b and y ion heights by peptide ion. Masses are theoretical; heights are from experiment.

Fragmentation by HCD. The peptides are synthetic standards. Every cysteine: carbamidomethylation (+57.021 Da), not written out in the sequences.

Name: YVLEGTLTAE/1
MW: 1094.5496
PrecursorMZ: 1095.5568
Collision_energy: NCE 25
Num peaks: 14
263.139 27 b2
320.145 19 y3
376.223 19 b3
433.229 12 y4
505.266 39 b4
534.277 31 y5
562.287 20 b5
591.298 41 y6
663.335 100 b6
720.341 32 y7
776.419 77 b7
833.425 66 y8
877.467 80 b8
948.504 53 b9

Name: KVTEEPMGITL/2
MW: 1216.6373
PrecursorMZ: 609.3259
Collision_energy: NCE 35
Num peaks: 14
132.102 32 y1
228.171 4 b2
233.150 100 y2
329.218 3 b3
342.682 6 b6++
458.261 7 b4
543.779 6 b10++
587.304 23 b5
631.348 9 y6
684.356 7 b6
815.397 8 b7
872.418 48 b8
985.502 26 b9
1086.550 5 b10

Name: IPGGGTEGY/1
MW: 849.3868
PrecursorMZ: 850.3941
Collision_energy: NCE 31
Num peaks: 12
182.081 2 y1
211.144 8 b2
239.103 2 y2
325.187 3 b4
368.145 4 y3
382.208 5 b5
483.256 5 b6
583.236 3 y6
612.299 13 b7
640.257 5 y7
669.320 5 b8
737.310 100 y8

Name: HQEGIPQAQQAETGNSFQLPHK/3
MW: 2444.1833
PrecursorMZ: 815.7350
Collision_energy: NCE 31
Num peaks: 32
147.113 2 y1
266.125 12 b2
284.172 6 y2
381.224 45 y3
395.167 5 b3
395.696 6 b7++
431.214 8 b8++
452.189 8 b4
494.309 9 y4
495.244 3 b9++
559.273 12 b10++
564.793 3 y10++
565.273 100 b5
594.791 11 b11++
622.367 3 y5
662.326 2 b6
769.436 7 y6
790.384 17 b7
856.468 9 y7
861.421 19 b8
940.966 7 y17++
970.510 6 y8
989.480 16 b9
1027.532 20 y9
1117.538 6 b10
1128.580 24 y10
1188.576 4 b11
1257.622 14 y11
1317.618 3 b12
1328.659 17 y12
1456.718 6 y13
1655.814 2 y15

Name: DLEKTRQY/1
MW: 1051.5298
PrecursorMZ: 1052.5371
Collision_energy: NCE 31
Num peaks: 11
229.118 7 b2
358.161 5 b3
466.241 5 y3
486.256 4 b4
567.289 7 y4
587.304 10 b5
695.383 33 y5
743.405 32 b6
824.426 4 y6
871.463 14 b7
937.510 100 y7

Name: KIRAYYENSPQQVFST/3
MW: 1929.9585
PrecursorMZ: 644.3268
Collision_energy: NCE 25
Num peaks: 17
120.066 16 y1
207.098 34 y2
354.166 14 y3
462.751 4 b7++
519.772 3 b8++
563.288 18 b9++
611.814 3 b10++
675.844 20 b11++
739.873 70 b12++
789.407 100 b13++
795.451 1 b6
862.941 51 b14++
906.457 10 b15++
924.494 2 b7
1038.537 2 b8
1125.569 5 b9
1350.680 1 b11

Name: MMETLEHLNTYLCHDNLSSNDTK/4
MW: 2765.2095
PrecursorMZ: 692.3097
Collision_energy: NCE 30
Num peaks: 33
147.113 19 y1
248.160 73 y2
263.088 35 b2
363.187 8 y3
392.131 8 b3
477.230 5 y4
564.262 11 y5
565.757 23 y10++
645.773 20 y11++
651.294 30 y6
677.978 25 y17+++
702.315 10 y12++
720.992 11 y18+++
758.687 27 y19+++
764.378 11 y7
783.846 13 y13++
792.369 56 y20+++
834.370 14 y14++
835.383 100 y21+++
872.364 1 b7
874.042 5 b22+++
878.421 24 y8
879.064 95 y22+++
891.392 47 y15++
947.934 34 y16++
993.448 33 y9
1016.463 38 y17++
1080.984 19 y18++
1130.507 19 y10
1137.526 9 y19++
1188.050 6 y20++
1290.538 13 y11
1403.622 5 y12

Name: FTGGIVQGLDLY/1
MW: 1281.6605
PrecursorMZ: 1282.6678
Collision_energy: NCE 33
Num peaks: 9
295.165 15 y2
363.166 71 b4
476.250 100 b5
575.319 58 b6
703.377 31 b7
708.356 31 y6
760.399 38 b8
873.483 19 b9
988.510 35 b10

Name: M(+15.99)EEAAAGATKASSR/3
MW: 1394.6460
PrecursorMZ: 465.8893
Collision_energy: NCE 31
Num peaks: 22
175.119 4 y1
274.661 10 y5++
277.085 22 b2
325.185 10 y6++
349.183 19 y3
360.704 7 y7++
389.214 34 y8++
406.128 13 b3
420.220 77 y4
424.733 86 y9++
460.251 58 y10++
477.165 3 b4
495.770 100 y11++
548.315 27 y5
560.291 87 y12++
624.813 37 y13++
649.363 21 y6
720.400 9 y7
777.421 32 y8
848.458 19 y9
919.496 9 y10
990.533 4 y11